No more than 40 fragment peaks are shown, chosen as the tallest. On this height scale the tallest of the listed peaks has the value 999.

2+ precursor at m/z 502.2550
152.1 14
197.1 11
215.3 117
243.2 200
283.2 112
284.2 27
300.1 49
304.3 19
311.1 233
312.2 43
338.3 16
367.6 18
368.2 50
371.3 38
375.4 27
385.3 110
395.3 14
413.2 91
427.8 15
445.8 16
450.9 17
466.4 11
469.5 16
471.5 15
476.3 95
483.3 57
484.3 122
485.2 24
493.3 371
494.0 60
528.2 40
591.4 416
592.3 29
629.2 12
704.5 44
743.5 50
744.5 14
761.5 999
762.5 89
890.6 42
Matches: {"LEGIDTAER": "confident"}
Mods: none
Precursor mass error: -2.7 ppm
Explained intensity: 77%
Neutral mass: 1002.495 Da
Stretches of unproven order: A7-R9
What each peak is: 215.3 = a2; 243.2 = b2; 283.2 = b3-NH3; 300.1 = b3; 375.4 = y3; 385.3 = a4; 413.2 = b4; 476.3 = y4; 493.3 = prec-H2O^2+; 528.2 = b5; 591.4 = y5; 592.3 = y5 M+1; 704.5 = y6; 743.5 = y7-H2O; 761.5 = y7; 762.5 = y7 M+1; 890.6 = y8

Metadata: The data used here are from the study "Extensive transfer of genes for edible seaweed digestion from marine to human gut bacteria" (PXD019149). The sample was taken from Bacteroides thetaiotaomicron. Bacteroides thetaiotaomicron strain 3731 was grown on seaweed-derived carrageenan or galactose as the sole carbon source, in triplicate. Soluble, secreted and membrane proteomes were enriched and analysed by LC-MS/MS to find proteins used in seaweed polysaccharide degradation. The sample: strain: 3731. Proteolysis: trypsin. For these measurements the instrument was LTQ Orbitrap Classic and fragmentation was done by CID. Expect fragment mass errors of up to 0.5 m/z.